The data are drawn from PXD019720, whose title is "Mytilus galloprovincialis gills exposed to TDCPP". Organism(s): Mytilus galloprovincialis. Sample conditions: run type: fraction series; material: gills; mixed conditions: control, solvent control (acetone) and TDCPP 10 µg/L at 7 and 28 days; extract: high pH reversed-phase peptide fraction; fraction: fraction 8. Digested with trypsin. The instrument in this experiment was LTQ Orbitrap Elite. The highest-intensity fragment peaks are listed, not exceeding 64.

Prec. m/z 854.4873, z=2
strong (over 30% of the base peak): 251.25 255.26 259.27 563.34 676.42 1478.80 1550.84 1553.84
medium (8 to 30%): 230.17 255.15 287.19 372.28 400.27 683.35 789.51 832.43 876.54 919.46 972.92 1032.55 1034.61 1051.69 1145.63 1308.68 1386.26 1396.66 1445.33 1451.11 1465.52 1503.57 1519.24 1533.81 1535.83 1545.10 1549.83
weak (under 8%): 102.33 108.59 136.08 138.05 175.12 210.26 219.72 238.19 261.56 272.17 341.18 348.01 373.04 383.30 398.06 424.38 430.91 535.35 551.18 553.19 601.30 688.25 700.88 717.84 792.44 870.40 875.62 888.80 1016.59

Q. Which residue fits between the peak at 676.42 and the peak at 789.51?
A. Subtraction gives 113.09, which matches the residue mass of leucine or isoleucine (L/I) (113.08).

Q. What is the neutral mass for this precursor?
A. From (m/z − 1.00728) × 2 we get 1706.960 Da.

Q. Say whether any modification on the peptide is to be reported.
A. Yes. Present: a TMT 6/10/11-plex tag on the N-terminus.

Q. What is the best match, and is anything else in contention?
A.
#1 [TMT6plex]-GLYLLSASIMASPR, high, 99%

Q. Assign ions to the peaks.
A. 136.08 is immonium Y; 175.12 is y1; 230.17 is tag ion; 255.15 is y2-NH3; 272.17 is y2; 287.19 is b1; 372.28 is a2; 400.27 is b2; 535.35 is a3; 563.34 is b3; 676.42 is b4; 789.51 is b5; 832.43 is y8; 876.54 is b6; 919.46 is y9; 1016.59 is b8-H2O; 1032.55 is y10; 1034.61 is b8; 1145.63 is y11; 1308.68 is y12